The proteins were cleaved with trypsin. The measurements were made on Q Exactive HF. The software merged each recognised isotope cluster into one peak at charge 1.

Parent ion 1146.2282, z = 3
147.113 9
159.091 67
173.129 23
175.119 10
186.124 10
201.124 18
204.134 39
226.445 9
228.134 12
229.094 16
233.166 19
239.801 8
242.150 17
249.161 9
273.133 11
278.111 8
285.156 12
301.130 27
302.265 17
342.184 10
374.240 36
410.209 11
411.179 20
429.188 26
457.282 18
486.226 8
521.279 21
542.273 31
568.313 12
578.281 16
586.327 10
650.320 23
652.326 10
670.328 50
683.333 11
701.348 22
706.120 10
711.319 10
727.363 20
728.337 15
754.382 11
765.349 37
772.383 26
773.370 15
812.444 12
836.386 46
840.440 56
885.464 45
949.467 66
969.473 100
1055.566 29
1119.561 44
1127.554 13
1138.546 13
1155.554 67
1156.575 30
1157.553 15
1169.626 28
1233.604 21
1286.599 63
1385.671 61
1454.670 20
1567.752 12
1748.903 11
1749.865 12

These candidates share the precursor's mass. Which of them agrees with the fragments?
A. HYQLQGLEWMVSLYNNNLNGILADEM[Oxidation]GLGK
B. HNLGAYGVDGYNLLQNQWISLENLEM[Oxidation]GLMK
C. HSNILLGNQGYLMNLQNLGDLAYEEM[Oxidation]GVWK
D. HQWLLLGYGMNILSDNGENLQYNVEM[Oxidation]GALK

It is A, HYQLQGLEWMVSLYNNNLNGILADEM[Oxidation]GLGK.

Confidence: 0.99
Labelled peaks:
147.113	y1+
159.091	imm W
173.129	internal SL-CO
186.124	y2-H2O+
201.124	internal SL
204.134	y2+
228.134	internal NL
229.094	internal NN
242.150	internal QL
273.133	a2+
285.156	internal LNG
301.130	b2+
374.240	y4+
411.179	b3-H2O+
429.188	b3+
521.279	y5+
542.273	b4+
578.281	b9++
650.320	y6+
652.326	b5-H2O+
670.328	b5+
701.348	y7-CH4SO+
727.363	b6+
728.337	b12-NH3++
765.349	y7+
772.383	y8-CH4SO+
812.444	a7+
836.386	y8+
840.440	b7+
885.464	y9-CH4SO+
949.467	y9+
969.473	b8+
1119.561	y11+
1138.546	b9-NH3+
1155.554	b9+
1233.604	y12+
1286.599	b10+
1385.671	b11+
1454.670	b12-H2O+
1567.752	b13-H2O+